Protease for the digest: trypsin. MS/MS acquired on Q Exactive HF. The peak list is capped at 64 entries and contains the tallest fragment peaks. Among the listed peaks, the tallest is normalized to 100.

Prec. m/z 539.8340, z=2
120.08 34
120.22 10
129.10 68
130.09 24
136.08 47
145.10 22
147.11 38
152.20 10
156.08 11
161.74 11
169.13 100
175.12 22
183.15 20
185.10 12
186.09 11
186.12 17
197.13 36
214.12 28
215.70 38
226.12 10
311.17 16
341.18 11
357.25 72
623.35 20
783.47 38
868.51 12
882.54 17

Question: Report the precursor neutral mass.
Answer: With 1.00728 as the proton mass, (m/z − 1.00728) × 2 = 1077.653 Da.

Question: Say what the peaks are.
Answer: {"169.13": "a2", "357.25": "y3", "129.10": "y1-H2O", "147.11": "y1", "783.47": "y7", "197.13": "b2", "214.12": "internal-VN", "130.09": "y1-NH3", "623.35": "b6", "882.54": "y8", "186.12": "internal-VN-CO", "311.17": "internal-PVN"}

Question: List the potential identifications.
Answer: VPVNVNVPIK (99%)

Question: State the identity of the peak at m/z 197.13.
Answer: At m/z 197.13 the ion is b2, which denotes the first 2 residues (VP), charge 1+.

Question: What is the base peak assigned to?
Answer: m/z 169.13: a2, the first 2 residues (VP), charge 1+, minus CO.